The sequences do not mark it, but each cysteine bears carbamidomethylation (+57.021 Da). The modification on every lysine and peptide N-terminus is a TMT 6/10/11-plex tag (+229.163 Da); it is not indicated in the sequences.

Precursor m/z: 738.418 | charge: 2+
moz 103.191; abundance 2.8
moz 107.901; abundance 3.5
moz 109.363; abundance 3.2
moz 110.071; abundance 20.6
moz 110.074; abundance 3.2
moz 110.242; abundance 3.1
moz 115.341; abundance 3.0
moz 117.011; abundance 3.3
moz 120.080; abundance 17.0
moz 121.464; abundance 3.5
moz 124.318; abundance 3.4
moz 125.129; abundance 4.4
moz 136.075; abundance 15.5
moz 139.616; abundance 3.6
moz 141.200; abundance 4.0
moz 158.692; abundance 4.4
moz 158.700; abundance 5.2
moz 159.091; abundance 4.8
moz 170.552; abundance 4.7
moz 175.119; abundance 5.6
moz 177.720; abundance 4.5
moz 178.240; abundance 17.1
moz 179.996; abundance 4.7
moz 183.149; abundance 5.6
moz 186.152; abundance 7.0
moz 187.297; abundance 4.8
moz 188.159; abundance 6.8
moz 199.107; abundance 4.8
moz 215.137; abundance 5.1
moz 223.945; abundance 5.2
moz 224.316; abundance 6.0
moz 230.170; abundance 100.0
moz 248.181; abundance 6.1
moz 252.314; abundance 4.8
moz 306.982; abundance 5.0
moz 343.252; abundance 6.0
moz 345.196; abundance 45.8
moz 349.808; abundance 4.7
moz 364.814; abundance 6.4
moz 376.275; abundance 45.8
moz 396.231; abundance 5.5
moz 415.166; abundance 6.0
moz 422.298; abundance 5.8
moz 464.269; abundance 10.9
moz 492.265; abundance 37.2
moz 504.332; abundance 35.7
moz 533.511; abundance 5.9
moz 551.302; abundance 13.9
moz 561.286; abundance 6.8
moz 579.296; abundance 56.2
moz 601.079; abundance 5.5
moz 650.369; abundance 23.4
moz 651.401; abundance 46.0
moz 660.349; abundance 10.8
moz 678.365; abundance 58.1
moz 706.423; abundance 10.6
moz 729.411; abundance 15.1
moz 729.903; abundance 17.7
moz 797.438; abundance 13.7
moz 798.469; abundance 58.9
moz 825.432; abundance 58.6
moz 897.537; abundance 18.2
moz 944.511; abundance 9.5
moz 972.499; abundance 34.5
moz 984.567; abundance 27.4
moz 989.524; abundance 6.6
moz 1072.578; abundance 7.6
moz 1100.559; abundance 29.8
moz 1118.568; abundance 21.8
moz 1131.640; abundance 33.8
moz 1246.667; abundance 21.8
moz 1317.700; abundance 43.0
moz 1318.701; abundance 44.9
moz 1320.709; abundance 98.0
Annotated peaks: y1 +K 376.28 | y2 +Q 504.33 | y3 +F 651.40 | y4 +F 798.47 | y5 +V 897.54 | y6 +S 984.57 | y7 +F 1131.64 | b1 +D 345.20 | b2 +F 492.27 | b3 +S 579.30 | b4 +V 678.37 | b5 +F 825.43 | b6 +F 972.50 | b7 +Q 1100.56 | b3-H2O 561.29 | b4-H2O 660.35 | a2 464.27 | a3 551.30 | a4 650.37 | a5 797.44 | a6 944.51 | p-H2O²⁺ 729.41 | p-NH3²⁺ 729.90 | imm. F 120.08 | whole tag 230.17
Best candidate: DFSVFFQK (prob. 99%)
Mods: only the fixed ones; Calculated monoisotopic mass: 1474.8226 Da; Matched intensity: 63%; Backbone bonds with an ion: 7 of 7; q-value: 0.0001; From protein: Mitochondrial proton/calcium exchanger protein (LETM1, A0ABI7YK53); Position in protein: 284-291; Observed mass: 1474.821 Da; Stretches of unproven order: none

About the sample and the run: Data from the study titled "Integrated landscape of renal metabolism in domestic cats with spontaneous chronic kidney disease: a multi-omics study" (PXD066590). The biological source of the sample is Felis catus. Experimental condition: material: kidney medulla. Proteolysis: trypsin. Acquisition was done on Orbitrap Fusion Lumos.